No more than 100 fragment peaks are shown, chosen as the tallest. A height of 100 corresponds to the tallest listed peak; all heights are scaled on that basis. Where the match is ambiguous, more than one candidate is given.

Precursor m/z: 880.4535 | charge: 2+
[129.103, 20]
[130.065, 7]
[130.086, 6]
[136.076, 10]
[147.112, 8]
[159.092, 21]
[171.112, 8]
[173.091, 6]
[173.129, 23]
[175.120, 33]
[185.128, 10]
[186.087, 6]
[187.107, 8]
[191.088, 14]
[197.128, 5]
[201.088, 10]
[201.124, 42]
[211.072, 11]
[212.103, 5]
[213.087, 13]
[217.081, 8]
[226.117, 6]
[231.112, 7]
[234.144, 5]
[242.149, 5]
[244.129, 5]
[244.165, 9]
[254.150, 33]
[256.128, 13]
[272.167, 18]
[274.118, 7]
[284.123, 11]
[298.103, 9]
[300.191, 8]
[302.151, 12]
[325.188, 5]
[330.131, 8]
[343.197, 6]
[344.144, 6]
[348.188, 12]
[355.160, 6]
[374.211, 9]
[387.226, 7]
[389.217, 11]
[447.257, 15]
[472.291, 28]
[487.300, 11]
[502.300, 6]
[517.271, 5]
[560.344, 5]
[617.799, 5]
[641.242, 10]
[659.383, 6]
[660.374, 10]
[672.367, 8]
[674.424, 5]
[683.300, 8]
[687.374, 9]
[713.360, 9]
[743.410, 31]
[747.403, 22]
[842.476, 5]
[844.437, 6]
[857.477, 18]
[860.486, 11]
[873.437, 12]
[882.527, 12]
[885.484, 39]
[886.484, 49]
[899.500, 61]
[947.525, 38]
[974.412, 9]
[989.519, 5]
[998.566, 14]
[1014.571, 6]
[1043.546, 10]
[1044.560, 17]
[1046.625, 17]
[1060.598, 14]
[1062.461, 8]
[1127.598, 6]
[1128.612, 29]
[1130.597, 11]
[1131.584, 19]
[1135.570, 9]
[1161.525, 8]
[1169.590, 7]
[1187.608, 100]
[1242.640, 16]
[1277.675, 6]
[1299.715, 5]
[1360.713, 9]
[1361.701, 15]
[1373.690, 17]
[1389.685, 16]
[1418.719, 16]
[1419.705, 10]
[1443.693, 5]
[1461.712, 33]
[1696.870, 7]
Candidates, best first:
#1 SLVSWGSGTPEATLAQR | 0.99
Monoisotopic mass: 1758.8901 Da
Mass error: +1.4 ppm
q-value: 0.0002
Source protein: Uncharacterized protein (SRIMR7_07370, A0ABY3YVA9)
Species: Streptomyces rimosus
Stretches of unproven order: S1-L2, G8-T9, P10-E11, A12-T13, A15-Q16
Explained peaks: W immonium = 159.09; a2 = 173.13; y1 = 175.12; b2 = 201.12; GTP internal = 256.13; b3 = 300.19; y3 = 374.21; b4 = 387.23; y4 = 487.30; y6 = 659.38; y8 = 885.48; y10 = 1043.55; y11 = 1130.60; y12-H2O = 1169.59; y12 = 1187.61; y13 = 1373.69; y14-NH3 = 1443.69

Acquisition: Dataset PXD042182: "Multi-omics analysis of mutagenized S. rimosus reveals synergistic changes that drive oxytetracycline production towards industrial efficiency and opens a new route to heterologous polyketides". The sample comes from Streptomyces rimosus subsp. rimosus. Experimental condition: material: cells. enzyme=trypsin. The peptides were measured on Q Exactive HF. These are deconvoluted peaks, so an ion of higher charge, the precursor included, can appear at its 1+ m/z.